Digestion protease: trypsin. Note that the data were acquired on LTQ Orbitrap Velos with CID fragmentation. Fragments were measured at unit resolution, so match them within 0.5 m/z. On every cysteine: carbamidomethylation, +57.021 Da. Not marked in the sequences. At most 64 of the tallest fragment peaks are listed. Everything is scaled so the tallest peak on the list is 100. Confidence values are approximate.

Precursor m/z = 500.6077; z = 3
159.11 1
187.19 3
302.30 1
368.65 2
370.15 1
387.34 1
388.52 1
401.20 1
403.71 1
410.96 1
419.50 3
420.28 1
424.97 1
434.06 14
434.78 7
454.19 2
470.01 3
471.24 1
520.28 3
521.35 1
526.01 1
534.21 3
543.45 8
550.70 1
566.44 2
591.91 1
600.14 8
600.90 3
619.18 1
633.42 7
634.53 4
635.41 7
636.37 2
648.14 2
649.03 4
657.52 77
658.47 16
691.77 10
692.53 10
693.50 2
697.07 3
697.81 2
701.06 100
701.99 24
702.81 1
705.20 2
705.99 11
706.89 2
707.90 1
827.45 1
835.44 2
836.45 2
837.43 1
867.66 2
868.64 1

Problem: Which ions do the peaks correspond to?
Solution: 635.41 is y(5), 543.45 is y(9)++, 600.14 is y(10)++ +I, 657.52 is y(11)++ +D, 701.06 is y(12)++ +S, 187.19 is b(2) +VS, 691.77 is y(12)-H2O++, 636.37 is y(5) isotope

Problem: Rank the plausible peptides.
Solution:
#1 VSDILHSIFSSYK(+4) (very strong, 99%)

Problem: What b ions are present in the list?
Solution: b2.

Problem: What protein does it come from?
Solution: Importin-5 (IPO5, O00410), residues 842 to 854.

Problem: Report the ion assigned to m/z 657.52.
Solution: m/z 657.52 is assigned as y(11)++, that is, the last 11 residues (DILHSIFSSYK), charge 2+.

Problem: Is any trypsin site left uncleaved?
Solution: Zero.